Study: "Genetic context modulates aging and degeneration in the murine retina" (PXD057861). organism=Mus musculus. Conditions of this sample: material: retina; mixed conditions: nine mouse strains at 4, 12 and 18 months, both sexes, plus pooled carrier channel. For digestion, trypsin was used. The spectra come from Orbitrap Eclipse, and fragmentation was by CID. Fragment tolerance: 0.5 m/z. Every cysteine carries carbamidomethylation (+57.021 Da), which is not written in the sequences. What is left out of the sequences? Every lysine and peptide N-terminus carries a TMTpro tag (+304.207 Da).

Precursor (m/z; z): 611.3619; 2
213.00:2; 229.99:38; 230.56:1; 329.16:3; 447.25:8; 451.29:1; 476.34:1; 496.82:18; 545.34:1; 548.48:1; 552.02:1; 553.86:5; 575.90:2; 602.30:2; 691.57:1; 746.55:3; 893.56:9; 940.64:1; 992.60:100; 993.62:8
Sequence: TGLLGFVGPG
Certainty: likely
Close rivals: TGLLGFVPGG (unlikely)
Two adjacent residues could be the other way round.
Observed mass: 1220.709 Da
Matched peaks (best match):
213.00: y3-17
229.99: y3
329.16: y4
746.55: b5
893.56: b6
992.60: b7
993.62: b7 iso1